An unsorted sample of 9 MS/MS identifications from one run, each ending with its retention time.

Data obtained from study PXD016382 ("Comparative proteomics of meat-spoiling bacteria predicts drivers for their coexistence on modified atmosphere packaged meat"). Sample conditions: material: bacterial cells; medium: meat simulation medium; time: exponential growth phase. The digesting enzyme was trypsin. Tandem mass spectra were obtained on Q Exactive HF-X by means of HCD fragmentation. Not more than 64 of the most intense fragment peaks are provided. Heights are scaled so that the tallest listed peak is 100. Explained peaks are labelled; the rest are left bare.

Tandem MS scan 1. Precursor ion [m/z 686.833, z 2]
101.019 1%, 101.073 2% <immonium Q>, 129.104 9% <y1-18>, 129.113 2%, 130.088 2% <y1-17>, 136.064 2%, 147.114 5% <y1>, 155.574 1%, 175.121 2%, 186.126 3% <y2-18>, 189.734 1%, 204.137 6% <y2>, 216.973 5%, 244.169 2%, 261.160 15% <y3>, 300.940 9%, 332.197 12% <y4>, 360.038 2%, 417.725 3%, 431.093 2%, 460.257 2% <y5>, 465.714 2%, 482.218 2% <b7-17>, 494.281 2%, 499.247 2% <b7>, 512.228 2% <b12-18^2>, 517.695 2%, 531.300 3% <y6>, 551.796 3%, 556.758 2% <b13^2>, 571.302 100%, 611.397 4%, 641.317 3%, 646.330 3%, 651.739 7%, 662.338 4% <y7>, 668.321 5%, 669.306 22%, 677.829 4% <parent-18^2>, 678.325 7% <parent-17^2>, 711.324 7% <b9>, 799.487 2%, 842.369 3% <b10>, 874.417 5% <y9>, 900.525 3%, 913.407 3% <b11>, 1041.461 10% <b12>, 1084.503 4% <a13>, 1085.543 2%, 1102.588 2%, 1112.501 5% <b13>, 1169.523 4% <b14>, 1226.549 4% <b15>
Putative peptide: GGGGGGRPDMAQAGGK
Probability: 99%
Other candidates: nothing close
RT (min): 23.7

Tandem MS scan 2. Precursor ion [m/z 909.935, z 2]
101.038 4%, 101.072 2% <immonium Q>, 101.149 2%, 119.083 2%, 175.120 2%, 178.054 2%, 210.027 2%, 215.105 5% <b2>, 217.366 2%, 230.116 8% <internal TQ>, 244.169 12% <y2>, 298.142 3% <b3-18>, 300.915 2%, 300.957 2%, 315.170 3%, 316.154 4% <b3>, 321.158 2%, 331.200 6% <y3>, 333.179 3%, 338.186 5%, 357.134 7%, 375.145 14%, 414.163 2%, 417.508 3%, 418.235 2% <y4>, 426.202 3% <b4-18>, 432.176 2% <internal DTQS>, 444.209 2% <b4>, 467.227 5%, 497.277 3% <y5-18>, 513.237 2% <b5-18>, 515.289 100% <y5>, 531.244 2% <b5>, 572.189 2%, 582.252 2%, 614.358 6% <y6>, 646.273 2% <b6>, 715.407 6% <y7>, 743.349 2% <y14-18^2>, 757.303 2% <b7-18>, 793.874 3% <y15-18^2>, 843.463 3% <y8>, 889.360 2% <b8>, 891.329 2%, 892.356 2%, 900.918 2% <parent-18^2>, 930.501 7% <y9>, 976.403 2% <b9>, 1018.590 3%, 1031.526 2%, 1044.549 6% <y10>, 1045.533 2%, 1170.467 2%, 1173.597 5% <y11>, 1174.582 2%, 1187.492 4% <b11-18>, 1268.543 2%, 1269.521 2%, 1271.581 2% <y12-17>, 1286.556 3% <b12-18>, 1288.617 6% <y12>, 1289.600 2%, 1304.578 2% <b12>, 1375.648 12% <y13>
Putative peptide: VDTQSDENSQTVPSSPK
Probability: 99%
Other candidates: nothing close
RT (min): 28.1

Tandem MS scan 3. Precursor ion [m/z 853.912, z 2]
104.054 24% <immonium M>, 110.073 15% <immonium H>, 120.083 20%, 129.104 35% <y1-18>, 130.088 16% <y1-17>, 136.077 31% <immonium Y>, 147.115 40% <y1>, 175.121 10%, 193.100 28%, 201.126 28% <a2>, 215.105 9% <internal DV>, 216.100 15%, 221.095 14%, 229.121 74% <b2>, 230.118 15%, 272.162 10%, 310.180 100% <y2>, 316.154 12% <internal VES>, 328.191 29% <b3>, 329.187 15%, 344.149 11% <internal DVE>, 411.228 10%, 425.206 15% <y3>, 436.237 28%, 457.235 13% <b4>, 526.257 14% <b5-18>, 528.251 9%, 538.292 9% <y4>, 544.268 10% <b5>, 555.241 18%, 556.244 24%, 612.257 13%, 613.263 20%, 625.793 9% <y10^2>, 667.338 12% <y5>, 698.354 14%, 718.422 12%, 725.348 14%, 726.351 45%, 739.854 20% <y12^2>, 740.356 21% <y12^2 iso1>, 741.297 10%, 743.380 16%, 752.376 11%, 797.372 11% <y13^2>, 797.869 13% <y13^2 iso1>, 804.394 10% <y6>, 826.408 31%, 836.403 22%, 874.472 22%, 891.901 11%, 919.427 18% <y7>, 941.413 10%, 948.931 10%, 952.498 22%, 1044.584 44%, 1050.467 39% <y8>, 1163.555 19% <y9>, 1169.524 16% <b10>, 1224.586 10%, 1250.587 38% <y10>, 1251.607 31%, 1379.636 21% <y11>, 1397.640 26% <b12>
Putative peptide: LDVESLMS[Formyl]HELDYK
Probability: 90%
Other candidates: nothing close
RT (min): 56.3

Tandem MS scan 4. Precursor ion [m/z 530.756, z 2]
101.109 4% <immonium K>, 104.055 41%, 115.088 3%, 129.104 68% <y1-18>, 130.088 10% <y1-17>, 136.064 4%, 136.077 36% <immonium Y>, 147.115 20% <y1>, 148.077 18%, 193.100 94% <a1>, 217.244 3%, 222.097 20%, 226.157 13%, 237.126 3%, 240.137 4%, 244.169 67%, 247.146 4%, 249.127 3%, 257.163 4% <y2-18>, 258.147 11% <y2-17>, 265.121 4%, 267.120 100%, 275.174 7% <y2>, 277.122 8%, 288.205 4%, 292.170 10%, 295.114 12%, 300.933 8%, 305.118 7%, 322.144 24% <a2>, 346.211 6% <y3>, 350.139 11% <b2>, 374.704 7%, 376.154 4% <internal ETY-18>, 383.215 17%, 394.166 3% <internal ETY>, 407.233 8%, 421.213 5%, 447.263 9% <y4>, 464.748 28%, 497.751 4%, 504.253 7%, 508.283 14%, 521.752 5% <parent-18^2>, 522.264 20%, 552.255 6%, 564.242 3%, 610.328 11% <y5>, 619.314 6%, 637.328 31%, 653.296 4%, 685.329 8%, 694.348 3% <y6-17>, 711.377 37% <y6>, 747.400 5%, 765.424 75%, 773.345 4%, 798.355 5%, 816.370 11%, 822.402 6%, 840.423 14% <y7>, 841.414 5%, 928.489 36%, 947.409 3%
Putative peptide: [Carbamidomethyl]-YETYTAQK
Probability: 85%
Other candidates: other, 15%
RT (min): 26.8

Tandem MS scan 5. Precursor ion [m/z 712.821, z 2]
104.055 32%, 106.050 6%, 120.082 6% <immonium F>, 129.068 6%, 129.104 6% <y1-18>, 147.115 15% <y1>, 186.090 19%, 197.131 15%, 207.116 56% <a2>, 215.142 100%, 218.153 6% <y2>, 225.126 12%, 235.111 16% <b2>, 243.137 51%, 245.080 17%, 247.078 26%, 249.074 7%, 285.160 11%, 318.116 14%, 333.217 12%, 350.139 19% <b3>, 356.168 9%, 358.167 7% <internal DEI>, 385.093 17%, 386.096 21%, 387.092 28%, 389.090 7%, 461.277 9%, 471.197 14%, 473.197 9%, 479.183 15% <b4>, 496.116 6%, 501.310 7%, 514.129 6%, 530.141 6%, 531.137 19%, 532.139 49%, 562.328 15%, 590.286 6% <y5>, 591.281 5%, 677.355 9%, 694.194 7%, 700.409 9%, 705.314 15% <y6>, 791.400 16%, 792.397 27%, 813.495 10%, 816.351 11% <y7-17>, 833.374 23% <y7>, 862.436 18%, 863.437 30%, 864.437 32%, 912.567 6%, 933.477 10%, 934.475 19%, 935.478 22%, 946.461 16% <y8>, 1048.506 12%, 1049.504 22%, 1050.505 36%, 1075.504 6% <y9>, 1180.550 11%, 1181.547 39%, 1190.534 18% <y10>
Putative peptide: SFDEIQN[Deamidated]NEEAK
Probability: 99%
Other candidates: nothing close
RT (min): 36.1

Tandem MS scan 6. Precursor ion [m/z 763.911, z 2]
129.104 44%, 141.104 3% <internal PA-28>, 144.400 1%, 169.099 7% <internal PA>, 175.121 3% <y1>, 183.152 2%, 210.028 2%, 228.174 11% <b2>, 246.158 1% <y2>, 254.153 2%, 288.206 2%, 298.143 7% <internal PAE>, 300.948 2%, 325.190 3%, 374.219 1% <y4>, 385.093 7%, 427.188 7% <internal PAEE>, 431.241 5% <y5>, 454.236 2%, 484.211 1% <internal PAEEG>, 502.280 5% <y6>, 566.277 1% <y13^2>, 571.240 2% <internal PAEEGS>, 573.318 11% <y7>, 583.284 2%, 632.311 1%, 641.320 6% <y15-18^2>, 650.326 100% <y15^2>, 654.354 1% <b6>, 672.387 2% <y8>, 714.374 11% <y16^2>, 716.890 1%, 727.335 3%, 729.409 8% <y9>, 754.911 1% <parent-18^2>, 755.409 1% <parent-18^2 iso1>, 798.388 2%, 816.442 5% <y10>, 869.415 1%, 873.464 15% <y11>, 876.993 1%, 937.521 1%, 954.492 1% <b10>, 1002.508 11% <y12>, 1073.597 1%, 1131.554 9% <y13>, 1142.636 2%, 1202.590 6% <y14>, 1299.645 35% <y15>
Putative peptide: VKPAEEGSGVAAGGAAR
Probability: 99%
Other candidates: nothing close
RT (min): 34.3

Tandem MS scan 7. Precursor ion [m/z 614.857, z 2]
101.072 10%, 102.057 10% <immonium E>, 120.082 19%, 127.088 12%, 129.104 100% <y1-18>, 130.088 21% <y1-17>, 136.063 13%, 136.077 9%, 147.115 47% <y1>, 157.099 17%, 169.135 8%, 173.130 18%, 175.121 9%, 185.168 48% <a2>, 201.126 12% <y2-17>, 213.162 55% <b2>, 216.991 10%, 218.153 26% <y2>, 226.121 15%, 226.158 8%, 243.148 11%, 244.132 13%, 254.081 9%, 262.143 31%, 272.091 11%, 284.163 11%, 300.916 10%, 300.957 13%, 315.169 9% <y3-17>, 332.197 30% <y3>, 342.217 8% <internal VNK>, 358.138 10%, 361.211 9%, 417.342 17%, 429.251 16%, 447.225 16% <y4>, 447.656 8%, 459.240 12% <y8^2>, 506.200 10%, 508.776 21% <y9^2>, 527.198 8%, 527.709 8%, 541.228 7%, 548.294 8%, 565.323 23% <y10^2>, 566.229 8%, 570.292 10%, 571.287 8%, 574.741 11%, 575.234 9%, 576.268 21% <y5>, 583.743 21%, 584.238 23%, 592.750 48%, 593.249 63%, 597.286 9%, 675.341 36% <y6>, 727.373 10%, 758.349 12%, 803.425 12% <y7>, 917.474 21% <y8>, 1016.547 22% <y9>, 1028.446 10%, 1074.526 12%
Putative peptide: VLVNKVEN[Deamidated]NAK
Probability: 98%
Other candidates: nothing close
RT (min): 27.0

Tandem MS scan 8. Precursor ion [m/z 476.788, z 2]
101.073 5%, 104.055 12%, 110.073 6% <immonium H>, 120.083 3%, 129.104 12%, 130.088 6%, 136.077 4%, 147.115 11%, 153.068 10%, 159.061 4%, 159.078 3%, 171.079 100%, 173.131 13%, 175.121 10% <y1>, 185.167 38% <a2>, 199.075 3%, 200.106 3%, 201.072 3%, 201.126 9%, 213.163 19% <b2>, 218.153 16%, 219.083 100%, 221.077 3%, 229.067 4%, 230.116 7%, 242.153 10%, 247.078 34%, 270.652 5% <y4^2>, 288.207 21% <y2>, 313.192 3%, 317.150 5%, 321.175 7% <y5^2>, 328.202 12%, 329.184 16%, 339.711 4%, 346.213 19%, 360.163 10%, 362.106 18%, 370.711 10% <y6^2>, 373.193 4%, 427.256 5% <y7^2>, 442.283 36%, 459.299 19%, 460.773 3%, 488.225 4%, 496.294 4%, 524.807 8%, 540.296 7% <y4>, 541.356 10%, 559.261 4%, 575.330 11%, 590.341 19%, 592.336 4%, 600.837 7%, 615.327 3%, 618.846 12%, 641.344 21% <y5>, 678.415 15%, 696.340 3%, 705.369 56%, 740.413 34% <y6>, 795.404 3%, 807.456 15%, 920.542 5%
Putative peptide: VIVTHDLR
Probability: 99%
Other candidates: nothing close
RT (min): 38.4

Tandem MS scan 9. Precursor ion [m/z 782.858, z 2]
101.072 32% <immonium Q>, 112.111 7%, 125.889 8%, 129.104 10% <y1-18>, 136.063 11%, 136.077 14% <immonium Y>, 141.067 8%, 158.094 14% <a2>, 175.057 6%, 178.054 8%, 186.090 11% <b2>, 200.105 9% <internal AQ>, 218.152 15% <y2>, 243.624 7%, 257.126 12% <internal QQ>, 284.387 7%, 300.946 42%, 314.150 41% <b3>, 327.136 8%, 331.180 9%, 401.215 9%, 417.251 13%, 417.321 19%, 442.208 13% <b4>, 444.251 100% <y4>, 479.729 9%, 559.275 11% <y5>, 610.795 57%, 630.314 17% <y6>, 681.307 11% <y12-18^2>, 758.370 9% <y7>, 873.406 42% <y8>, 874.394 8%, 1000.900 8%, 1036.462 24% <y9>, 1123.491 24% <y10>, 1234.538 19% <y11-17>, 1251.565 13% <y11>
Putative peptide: NAQQSYN[Deamidated]QADPEAK
Probability: 95%
Other candidates: nothing close
RT (min): 25.5